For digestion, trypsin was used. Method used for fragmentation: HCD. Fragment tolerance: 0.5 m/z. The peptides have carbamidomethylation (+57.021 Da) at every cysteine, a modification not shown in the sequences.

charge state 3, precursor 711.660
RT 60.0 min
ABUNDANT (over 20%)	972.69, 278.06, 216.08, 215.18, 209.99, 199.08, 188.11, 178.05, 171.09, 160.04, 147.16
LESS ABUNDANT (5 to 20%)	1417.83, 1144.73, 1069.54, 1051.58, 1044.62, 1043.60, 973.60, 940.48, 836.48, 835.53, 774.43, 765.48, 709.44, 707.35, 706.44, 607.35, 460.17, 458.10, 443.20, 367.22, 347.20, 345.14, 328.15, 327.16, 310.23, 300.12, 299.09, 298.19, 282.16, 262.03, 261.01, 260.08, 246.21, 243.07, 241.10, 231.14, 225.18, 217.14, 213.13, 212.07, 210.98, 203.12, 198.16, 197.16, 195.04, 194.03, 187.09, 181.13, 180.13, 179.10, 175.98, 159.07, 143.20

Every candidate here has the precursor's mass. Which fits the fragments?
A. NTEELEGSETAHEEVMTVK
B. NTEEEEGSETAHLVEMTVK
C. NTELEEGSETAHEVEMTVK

C; NTELEEGSETAHEVEMTVK. The counts of b and y ions that match are 12 for A, 8 for B and 14 for C.

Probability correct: 99%
Fragment annotation: b2 (216.08), y1 (147.16), a2 (188.11), b2-NH3 (199.08), b3-H2O (327.16), y2 (246.21), y7 (835.53), b3 (345.14), y9 (1043.60), y3 (347.20), y10 (1144.73), y9 isotope (1044.62), y6 (706.44), y7 isotope (836.48), y13 (1417.83), y13^2 (709.44), y5 (607.35)